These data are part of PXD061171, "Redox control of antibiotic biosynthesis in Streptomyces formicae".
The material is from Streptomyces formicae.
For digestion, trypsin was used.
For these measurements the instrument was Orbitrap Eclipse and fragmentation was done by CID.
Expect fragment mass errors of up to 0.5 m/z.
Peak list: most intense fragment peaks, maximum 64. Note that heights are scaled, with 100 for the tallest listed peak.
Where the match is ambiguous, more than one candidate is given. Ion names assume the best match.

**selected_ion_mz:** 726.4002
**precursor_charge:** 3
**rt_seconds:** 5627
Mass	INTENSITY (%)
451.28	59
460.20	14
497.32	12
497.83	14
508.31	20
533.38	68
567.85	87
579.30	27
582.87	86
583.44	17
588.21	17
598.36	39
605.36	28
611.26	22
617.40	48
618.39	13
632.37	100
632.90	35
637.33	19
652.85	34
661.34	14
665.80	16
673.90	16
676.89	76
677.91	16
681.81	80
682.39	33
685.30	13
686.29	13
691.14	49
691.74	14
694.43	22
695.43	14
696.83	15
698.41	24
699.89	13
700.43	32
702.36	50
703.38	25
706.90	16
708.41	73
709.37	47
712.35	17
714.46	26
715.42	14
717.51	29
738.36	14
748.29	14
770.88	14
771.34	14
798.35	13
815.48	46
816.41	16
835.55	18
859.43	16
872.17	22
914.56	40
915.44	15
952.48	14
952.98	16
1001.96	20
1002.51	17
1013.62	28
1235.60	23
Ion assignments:
y4+	460.20
b9++	582.87
y5+	588.21
b10++	632.37
b4+	661.34
b11++	681.81
y13++ or y6-NH3+	685.30
y6+	702.36
y6+ isotope	703.38
y7+	815.48
y7+ isotope	816.41
b14++	859.43
y8+	914.56
y8+ isotope	915.44
b16++	952.48
y9+	1013.62
Candidate sequences:
  (+304.21)-N(+0.98)GALFGEAVVVINQDAVR (highly likely)
Matched intensity: 31%; Protein: Low-specificity L-threonine aldolase (KY5_0903c, A0A291Q2E9); Location: 226-243; Organism: Streptomyces formicae; Precursor neutral mass: 2176.179 Da; Residues whose order the peaks leave open: N1-L4, F5-V9, D15-A16, V17-R18